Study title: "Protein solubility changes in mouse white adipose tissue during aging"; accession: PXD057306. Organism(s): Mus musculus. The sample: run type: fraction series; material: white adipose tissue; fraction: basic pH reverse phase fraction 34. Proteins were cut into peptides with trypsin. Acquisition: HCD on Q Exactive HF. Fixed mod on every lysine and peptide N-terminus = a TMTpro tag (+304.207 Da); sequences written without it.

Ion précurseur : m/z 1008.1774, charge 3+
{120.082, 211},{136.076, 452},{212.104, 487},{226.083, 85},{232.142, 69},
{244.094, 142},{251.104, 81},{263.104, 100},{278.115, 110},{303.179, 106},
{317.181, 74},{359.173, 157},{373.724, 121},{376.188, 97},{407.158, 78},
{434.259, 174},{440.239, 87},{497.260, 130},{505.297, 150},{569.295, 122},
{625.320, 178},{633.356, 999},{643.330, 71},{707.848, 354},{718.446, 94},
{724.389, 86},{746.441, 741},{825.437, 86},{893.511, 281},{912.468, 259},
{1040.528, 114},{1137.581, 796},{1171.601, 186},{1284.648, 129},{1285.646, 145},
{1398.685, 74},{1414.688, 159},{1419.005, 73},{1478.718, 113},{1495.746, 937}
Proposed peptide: EAQIFDYNEIPNFPQSTVQGHAGR [99%]
Mods: only the fixed ones | Molecular formula: C128[13C]7H201N35[15N]2O42 | Calculated monoisotopic mass: 3021.4905 Da | Bond coverage: 21 of 23 | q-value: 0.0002 | Neutral mass: 3021.510 Da | Residues whose order the peaks leave open: D6-Y7, G23-R24
Fragment ions: immonium F (120.082), immonium Y (136.076), int PN (212.104), int NE-H2O (226.083), y2 (232.142), int NE (244.094), int FD (263.104), int YN (278.115), y3 (303.179), int PNF (359.173), int IFD (376.188), int YNE (407.158), b1 (434.259), y4 (440.239), y5 (497.260), b2 (505.297), y11^2 (569.295), y6 (625.320), b3 (633.356), a4 (718.446), y7 (724.389), b4 (746.441), y8 (825.437), b5 (893.511), y9 (912.468), y10 (1040.528), y11 (1137.581), b7 (1171.601), y12 (1284.648), b8 (1285.646), y13 (1398.685), b9 (1414.688), y14-NH3 (1478.718), y14 (1495.746)